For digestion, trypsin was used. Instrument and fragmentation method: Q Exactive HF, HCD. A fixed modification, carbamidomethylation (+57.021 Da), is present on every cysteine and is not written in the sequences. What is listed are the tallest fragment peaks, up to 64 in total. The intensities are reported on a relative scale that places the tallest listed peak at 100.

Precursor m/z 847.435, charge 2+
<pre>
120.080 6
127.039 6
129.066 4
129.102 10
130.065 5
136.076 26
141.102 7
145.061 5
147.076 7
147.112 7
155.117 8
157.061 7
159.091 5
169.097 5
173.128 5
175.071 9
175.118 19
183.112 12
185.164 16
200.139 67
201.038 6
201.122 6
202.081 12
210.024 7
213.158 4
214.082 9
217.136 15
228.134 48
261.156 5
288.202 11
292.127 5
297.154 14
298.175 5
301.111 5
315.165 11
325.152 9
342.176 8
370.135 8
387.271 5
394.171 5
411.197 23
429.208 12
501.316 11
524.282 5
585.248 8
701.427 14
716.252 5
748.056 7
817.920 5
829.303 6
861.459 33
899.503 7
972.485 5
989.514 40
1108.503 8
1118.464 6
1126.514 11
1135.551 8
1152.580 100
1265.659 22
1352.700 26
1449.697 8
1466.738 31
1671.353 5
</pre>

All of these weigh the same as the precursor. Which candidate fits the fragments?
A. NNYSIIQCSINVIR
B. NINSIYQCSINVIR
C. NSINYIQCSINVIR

Answer: B
For the b and y ions, the match counts are 7 for A, 14 for B and 11 for C.

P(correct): 99%
Peak labels: 175.12 is y1 +R, 288.20 is y2 +I, 387.27 is y3 +V, 501.32 is y4 +N, 701.43 is y6 +SI, 861.46 is y7 +C, 989.51 is y8 +Q, 1152.58 is y9 +Y, 1265.66 is y10 +I, 1352.70 is y11 +S, 1466.74 is y12 +N, 228.13 is b2 +NI, 342.18 is b3 +N, 429.21 is b4 +S, 972.49 is y8-NH3, 1135.55 is y9-NH3, 325.15 is b3-NH3, 411.20 is b4-H2O, 524.28 is b5-H2O, 200.14 is a2, 173.13 is internal SI-CO, 183.11 is internal SI-H2O, 185.16 is internal VI-CO, 201.12 is internal SI, 202.08 is internal NS, 213.16 is internal VI, 292.13 is internal YQ, 297.15 is internal INS-H2O, 315.17 is internal INS, 136.08 is Y immonium